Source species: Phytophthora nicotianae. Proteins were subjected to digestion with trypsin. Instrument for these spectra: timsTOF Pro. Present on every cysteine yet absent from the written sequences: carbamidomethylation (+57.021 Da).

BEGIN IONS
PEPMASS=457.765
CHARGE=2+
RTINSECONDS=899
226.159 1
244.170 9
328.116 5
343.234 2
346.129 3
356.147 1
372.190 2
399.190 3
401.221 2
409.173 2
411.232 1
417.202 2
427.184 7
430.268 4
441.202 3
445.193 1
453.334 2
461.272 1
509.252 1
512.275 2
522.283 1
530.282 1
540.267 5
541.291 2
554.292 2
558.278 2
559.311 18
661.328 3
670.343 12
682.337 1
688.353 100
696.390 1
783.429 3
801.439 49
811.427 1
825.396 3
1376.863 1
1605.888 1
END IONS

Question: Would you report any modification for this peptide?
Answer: No reportable modification.

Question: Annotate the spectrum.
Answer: y(2) = 244.170; int EES-H2O = 328.116; y(3) = 343.234; int EES = 346.129; y(7) 2+ = 401.221; y(4) = 430.268; int EESV = 445.193; y(5) = 559.311; y(6)-H2O = 670.343; y(6) = 688.353; y(7)-H2O = 783.429; y(7) = 801.439

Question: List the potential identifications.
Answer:
1) LLEESVPK (confidence 99%)

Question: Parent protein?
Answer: Hematopoietic prostaglandin D synthase (AM587_10017141, A0A0W8BY62), residues 161 to 168; it is shared, with other genes numbering 1.

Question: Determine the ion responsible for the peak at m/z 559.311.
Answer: That's y(5) at m/z 559.311, in other words the last 5 residues (ESVPK), charge 1+.

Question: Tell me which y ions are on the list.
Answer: y2, y3, y4, y5, y6 and y7.